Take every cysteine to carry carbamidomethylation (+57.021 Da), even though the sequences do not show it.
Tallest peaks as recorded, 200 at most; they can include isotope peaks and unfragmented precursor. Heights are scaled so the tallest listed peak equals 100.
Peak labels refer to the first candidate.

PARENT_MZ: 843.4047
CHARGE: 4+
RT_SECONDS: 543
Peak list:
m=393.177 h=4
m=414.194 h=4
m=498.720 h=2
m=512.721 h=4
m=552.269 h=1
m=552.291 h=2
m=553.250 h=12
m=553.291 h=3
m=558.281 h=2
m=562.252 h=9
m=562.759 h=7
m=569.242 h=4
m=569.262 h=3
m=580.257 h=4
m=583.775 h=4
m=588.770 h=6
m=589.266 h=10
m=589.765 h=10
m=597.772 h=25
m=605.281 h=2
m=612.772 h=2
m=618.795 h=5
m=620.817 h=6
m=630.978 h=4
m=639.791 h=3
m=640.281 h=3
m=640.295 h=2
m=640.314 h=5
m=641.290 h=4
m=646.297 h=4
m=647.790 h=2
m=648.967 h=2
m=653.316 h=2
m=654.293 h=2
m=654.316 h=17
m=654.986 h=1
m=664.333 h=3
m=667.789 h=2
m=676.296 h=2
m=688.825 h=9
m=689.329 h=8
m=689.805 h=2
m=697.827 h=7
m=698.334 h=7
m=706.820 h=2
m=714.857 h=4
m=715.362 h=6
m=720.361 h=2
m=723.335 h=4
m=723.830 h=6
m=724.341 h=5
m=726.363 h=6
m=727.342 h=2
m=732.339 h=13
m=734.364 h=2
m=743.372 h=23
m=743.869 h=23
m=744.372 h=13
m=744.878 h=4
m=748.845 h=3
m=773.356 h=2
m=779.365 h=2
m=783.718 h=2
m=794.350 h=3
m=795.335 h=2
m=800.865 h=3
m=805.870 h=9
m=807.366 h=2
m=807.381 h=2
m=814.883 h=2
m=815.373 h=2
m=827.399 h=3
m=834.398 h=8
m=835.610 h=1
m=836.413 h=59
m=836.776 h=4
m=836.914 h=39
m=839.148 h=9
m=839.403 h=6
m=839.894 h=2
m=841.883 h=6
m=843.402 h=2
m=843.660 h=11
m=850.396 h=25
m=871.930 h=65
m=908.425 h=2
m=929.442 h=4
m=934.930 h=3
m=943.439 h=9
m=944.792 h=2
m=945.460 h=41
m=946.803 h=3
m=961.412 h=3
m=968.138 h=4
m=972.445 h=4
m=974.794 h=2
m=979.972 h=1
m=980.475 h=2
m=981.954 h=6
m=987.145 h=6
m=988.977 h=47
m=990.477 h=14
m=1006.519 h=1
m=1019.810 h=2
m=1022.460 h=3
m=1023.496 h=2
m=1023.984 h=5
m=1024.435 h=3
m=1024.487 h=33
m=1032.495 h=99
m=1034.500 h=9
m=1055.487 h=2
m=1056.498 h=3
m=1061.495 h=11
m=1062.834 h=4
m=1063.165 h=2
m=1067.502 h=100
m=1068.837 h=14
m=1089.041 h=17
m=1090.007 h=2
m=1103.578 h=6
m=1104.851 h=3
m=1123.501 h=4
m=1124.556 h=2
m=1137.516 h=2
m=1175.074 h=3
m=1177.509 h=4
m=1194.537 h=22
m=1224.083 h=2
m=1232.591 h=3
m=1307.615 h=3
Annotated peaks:
393.18	internal SSFA
414.19	b4
552.29	y11(2+)
553.25	b11-18(2+)
562.25	b11(2+)
562.76	b11(2+) 13C
588.77	b12-18(2+)
589.27	b12-17(2+)
589.77	b12-17(2+) 13C
597.77	b12(2+)
620.82	y12(2+)
654.32	b13(2+)
664.33	y13(2+)
688.83	b14-18(2+)
689.33	b14-18(2+) 13C
697.83	b14(2+)
698.33	b14(2+) 13C
714.86	y14(2+)
715.36	y14(2+) 13C
726.36	y21(3+)
732.34	b15-18(2+)
734.36	y15-18(2+)
743.37	y15(2+)
743.87	y15(2+) 13C
744.37	y15(2+) 13C2
744.88	y15(2+) 13C3
783.72	y23(3+)
794.35	b8
805.87	b16-18(2+)
814.88	b16(2+)
827.40	y16-18(2+)
836.41	y16(2+)
836.91	y16(2+) 13C
839.15	precursor-17(4+)
839.40	precursor-17(4+) 13C
843.40	precursor(4+)
850.40	b17(2+)
871.93	y17(2+)
934.93	b18-17(2+)
943.44	b18(2+)
945.46	y18(2+)
979.97	y19-18(2+)
980.48	y19-17(2+)
988.98	y19(2+)
1006.52	y10
1022.46	b10
1023.50	y20-18(2+)
1023.98	y20-17(2+)
1024.49	y30(3+)
1032.50	y20(2+)
1067.50	y31(3+)
1089.04	y21(2+)
1103.58	y11
1123.50	b11
1124.56	y22(2+)
1175.07	y23(2+)
1177.51	b12-17
1194.54	b12
1224.08	y24-17(2+)
1232.59	y24(2+)
1307.62	b13
Sequences that fit:
#1 AVENGADHIDTAISSFAWGTSHPGTESMVAALK	very strong, 99%
Molecular formula: C146H224N40O50S; Precursor mass error: -1.1 ppm; Backbone bonds with an ion: 19 of 32; Order not fixed by the main ion series: A1-V2, G5-H8, G24-K33

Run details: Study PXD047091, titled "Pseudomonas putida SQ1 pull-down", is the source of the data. The sample derives from Pseudomonas putida. Sample details: strain: SQ1; material: cell lysate; medium: sulfoquinovose; extract: streptavidin pull-down, on-bead digest. Digest: trypsin. The instrument used was Bruker Daltonics timsTOF series.